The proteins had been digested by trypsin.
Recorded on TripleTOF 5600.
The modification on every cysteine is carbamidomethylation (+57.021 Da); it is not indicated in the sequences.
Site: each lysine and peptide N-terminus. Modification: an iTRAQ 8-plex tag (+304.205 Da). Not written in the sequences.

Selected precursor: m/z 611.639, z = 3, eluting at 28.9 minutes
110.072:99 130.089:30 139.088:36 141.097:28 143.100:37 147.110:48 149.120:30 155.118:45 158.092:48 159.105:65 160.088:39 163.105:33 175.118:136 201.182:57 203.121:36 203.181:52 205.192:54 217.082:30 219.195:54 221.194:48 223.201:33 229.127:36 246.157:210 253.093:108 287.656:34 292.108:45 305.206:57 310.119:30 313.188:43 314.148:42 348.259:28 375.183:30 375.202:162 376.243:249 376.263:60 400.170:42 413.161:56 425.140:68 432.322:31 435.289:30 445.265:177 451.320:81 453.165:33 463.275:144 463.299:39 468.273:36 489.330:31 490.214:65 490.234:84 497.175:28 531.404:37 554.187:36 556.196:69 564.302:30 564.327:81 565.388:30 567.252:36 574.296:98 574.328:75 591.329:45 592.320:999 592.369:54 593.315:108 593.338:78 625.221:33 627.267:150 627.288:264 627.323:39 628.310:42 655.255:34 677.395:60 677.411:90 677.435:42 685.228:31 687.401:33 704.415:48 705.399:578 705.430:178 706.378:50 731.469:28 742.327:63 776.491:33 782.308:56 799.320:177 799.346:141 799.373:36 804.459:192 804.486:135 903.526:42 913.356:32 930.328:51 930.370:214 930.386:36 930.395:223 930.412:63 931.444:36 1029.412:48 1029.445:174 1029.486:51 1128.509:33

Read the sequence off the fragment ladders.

The neutral mass is 1831.895 Da for the 3+ precursor at m/z 611.639.

y fragments, read from the C-terminus, starting with one water and one proton (19.018):
y1 175.118: +156.100 = R
y2 246.157: +71.039 = A
y3 375.202: +129.045 = E
y4 490.234: +115.032 = D
y5 627.288: +137.054 = H
y7 799.346: +172.058 = a gap (could be D + G, in either order)
y8 930.370: +131.024 = M
y9 1029.445: +99.075 = V
y10 1128.509: +99.064 = V
From the last y ion to the whole peptide (MH+): 704.39 = a stretch of undetermined residues

We read the b series from the N-terminus, starting from a proton (1.007):
b1 376.243: +375.236 = A with the terminal +304.21
b2 463.275: +87.032 = S
b3 592.320: +129.045 = E
b4 705.399: +113.079 = L/I
b5 804.486: +99.087 = V

These singly charged ions give only part of the sequence: ASELVVM[172.058 Da]HDEAR. Read L as L or I.

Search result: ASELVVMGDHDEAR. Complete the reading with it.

- GD: calculated 172.048, observed 172.058
The peptide's calculated mass is 1831.904 Da.

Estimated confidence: 0.99
Peak annotations: {"y(1)": 175.118, "y(2)": 246.157, "y(3)": 375.202, "y(4)": 490.234, "y(5)": 627.288, "y(5)++": 314.148, "y(7)": 799.346, "y(7)++": 400.170, "y(8)": 930.370, "y(9)": 1029.445, "y(10)": 1128.509, "b(1)": 376.243, "b(2)": 463.275, "b(3)": 592.320, "b(4)": 705.399, "b(5)": 804.486, "y(1)-NH3": 158.092, "y(2)-NH3": 229.127, "y(7)-NH3": 782.308, "y(8)-NH3": 913.356, "b(2)-H2O": 445.265, "b(4)-H2O": 687.401, "a(1)": 348.259, "a(2)": 435.289, "a(3)": 564.327, "a(4)": 677.411, "int. SE": 217.082, "int. DH": 253.093, "int. GDHD": 425.140, "immonium H": 110.072}